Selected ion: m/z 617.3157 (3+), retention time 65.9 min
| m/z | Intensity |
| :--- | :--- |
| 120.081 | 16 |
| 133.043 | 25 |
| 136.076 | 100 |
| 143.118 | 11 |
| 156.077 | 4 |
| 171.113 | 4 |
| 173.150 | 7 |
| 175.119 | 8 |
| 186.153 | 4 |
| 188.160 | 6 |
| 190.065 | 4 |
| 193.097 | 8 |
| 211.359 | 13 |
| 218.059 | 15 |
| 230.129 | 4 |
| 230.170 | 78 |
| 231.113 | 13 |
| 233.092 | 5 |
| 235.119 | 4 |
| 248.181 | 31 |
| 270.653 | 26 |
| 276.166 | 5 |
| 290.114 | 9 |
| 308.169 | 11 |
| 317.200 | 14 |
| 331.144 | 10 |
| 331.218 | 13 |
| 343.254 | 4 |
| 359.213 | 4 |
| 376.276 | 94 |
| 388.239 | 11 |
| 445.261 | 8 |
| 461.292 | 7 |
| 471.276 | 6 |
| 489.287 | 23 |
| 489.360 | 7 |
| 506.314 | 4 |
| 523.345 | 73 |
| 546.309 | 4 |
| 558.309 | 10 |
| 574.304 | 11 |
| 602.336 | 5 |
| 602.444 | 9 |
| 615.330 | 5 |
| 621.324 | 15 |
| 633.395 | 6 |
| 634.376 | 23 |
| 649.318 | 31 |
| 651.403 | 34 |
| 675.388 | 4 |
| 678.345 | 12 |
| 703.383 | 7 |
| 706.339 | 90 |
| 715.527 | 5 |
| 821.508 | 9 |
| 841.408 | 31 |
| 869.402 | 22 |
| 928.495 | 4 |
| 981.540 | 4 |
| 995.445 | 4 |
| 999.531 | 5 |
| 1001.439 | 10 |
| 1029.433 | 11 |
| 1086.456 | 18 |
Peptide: [TMT6plex]-TGTC[Carbamidomethyl]GYC[Carbamidomethyl]GLQFK[TMT6plex]
Estimated probability: 0.99
Mass error: -0.8 ppm
Matched intensity: 75%
Bonds covered: 11 of 11
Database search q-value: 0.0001
Measured neutral mass: 1848.925 Da
Peak assignments: 136.076 [imm. Y], 376.276 [y1], 706.339 [b5], 230.170 [cleaved tag], 523.345 [y2], 651.403 [y3], 841.408 [a6], 649.318 [b4], 133.043 [imm. C(cam)], 489.287 [b3], 634.376 [y3-NH3], 869.402 [b6], 1086.456 [b8], 120.081 [imm. F], 218.059 [int C[Carbamidomethyl]G], 621.324 [a4], 331.218 [b1], 678.345 [a5], 1029.433 [b7], 388.239 [b2], 143.118 [int GL-CO], 1001.439 [a7], 331.144 [int C[Carbamidomethyl]GL], 821.508 [y5], 461.292 [a3], 471.276 [b3-H2O], 633.395 [y3-H2O], 171.113 [int GL], 190.065 [int C[Carbamidomethyl]G-CO], 981.540 [y6], 506.314 [y2-NH3]

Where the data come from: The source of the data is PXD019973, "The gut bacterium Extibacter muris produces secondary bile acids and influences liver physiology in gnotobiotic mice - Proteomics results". The sample material stems from Mus musculus. Liver lysed in urea/CHAPS buffer, desalted, TMT-10-plex labelled; nano-UPLC (C18, 150 min gradient) on Q Exactive HF; search against mouse UniProt in ProteomeDiscoverer 2.2. Experimental condition: material: liver. The peptides result from digestion with trypsin. The measurements were made on Q Exactive HF.